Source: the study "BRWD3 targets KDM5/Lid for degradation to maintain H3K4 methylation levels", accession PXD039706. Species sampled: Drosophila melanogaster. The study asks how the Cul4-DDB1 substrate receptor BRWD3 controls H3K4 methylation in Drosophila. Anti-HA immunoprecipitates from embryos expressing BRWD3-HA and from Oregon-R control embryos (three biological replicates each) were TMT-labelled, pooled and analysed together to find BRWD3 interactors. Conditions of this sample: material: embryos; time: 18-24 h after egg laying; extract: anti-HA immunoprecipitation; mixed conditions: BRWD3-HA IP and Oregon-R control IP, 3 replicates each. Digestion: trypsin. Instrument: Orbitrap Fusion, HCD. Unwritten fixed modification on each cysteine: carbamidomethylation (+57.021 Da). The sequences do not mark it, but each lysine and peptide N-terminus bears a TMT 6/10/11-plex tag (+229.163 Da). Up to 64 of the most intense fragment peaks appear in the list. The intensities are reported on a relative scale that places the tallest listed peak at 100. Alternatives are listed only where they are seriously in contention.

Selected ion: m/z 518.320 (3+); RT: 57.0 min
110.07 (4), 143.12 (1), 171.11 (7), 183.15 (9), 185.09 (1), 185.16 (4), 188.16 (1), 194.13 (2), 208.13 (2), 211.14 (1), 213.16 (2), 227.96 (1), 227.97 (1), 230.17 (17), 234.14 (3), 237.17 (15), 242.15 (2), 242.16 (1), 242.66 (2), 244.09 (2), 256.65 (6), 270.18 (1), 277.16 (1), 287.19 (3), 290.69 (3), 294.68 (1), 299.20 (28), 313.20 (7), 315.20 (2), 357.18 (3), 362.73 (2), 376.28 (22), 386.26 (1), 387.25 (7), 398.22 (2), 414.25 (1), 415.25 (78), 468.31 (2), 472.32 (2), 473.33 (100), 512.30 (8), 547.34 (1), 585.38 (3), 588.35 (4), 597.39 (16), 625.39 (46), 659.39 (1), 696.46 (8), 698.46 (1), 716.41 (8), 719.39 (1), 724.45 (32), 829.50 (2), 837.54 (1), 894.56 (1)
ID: GQPIVLGADPK (99%)
Modified residues: only the fixed ones; Chemical formula: C65[13C]8H123N15[15N]2O19; Matched intensity: 83%; Bond coverage: 10 of 10; Residues the ladder does not order: none
Fragment matches: 376.28 [y1], 473.33 [y2], 237.17 [y2++], 588.35 [y3], 294.68 [y3++], 659.39 [y4], 716.41 [y5], 829.50 [y6], 287.19 [b1], 415.25 [b2], 512.30 [b3], 625.39 [b4], 724.45 [b5], 837.54 [b6], 894.56 [b7], 398.22 [b2-NH3], 387.25 [a2], 597.39 [a4], 696.46 [a5], 143.12 [int(LG-CO)], 171.11 [int(LG)], 183.15 [int(PI-CO)], 185.16 [int(IV-CO)], 211.14 [int(PI)], 213.16 [int(IV)], 242.15 [int(LGA)], 244.09 [int(GAD)], 270.18 [int(VLG)], 357.18 [int(LGAD)], 230.17 [intact tag]